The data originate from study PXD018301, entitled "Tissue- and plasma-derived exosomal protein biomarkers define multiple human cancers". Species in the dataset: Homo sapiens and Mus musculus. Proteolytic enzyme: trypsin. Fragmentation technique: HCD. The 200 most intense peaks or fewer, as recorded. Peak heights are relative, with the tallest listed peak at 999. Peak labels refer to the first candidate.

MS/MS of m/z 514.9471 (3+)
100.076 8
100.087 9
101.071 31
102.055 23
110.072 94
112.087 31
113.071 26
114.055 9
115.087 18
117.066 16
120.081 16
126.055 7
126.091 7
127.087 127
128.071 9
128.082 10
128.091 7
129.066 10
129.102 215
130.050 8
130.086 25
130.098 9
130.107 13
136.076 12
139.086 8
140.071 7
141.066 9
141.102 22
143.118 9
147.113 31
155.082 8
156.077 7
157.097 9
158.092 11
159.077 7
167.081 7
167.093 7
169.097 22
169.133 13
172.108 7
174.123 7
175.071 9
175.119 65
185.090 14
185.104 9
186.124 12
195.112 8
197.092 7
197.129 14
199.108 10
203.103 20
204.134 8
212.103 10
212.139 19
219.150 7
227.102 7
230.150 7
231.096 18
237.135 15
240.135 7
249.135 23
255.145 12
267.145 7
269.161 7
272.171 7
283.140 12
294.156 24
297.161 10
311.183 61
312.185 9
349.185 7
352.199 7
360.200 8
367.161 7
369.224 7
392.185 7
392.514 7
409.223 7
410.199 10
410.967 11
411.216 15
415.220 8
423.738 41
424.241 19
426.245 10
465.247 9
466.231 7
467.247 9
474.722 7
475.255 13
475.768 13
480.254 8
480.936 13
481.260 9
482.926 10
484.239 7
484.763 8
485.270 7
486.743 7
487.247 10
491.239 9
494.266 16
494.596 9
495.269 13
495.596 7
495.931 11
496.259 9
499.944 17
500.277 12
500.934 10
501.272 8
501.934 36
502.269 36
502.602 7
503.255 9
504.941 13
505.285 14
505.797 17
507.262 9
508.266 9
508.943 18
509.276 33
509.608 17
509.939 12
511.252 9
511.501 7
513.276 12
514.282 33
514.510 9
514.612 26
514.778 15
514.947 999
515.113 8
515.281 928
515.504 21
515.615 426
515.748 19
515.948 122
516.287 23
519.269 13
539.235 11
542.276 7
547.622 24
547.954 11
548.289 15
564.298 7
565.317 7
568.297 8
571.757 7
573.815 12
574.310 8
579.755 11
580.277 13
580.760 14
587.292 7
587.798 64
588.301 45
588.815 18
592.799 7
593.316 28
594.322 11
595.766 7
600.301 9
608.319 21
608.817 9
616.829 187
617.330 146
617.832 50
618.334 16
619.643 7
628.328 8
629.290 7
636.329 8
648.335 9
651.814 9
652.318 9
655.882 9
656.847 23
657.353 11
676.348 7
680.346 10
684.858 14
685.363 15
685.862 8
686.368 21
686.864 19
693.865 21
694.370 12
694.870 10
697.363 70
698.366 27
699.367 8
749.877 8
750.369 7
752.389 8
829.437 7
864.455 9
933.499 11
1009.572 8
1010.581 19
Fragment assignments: 101.071 [imm(Q)]; 112.087 [imm(R-NH3)]; 127.087 [a1]; 128.091 [a1 isotope]; 155.082 [b1]; 158.092 [y1-NH3]; 175.119 [y1]; 255.145 [y2-NH3]; 272.171 [y2]; 283.140 [internal PGQ]; 294.156 [b2-NH3]; 297.161 [b5 2+]; 311.183 [b2]; 312.185 [b2 isotope]; 349.185 [y7 2+]; 352.199 [y3-NH3]; 369.224 [y3]; 409.223 [y4-NH3]; 415.220 [b7-NH3 2+]; 423.738 [b7 2+]; 424.241 [b7 2+ isotope]; 426.245 [y4]; 467.247 [y9-NH3 2+]; 507.262 [b9-NH3 2+]; 508.943 [parent-H2O 3+]; 509.276 [parent-NH3 3+]; 509.608 [parent-NH3 3+ isotope]; 509.939 [parent-NH3 3+ 2nd isotope]; 513.276 [y5]; 514.947 [parent 3+]; 515.281 [parent 3+ isotope]; 515.615 [parent 3+ 2nd isotope]; 515.948 [parent 3+ 3rd isotope]; 565.317 [a5]; 568.297 [y11 2+]; 593.316 [b5]; 594.322 [b5 isotope]; 608.319 [y12-NH3 2+]; 608.817 [y12-NH3 2+ isotope]; 616.829 [y12 2+]; 617.330 [y12 2+ isotope]; 617.832 [y12 2+ 2nd isotope]; 618.334 [y12 2+ 3rd isotope]; 636.329 [b12 2+]; 676.348 [b13-NH3 2+]; 684.858 [b13 2+]; 685.363 [b13 2+ isotope]; 685.862 [b13 2+ 2nd isotope]; 686.368 [y13-NH3 2+]; 686.864 [y13-NH3 2+ isotope]; 697.363 [y7]; 698.366 [y7 isotope]; 699.367 [y7 2nd isotope]; 829.437 [b7-NH3]; 933.499 [y9-NH3]
Leading candidate: [Carbamidomethyl]-PRPGQPRPSSGPPR
ID confidence: likely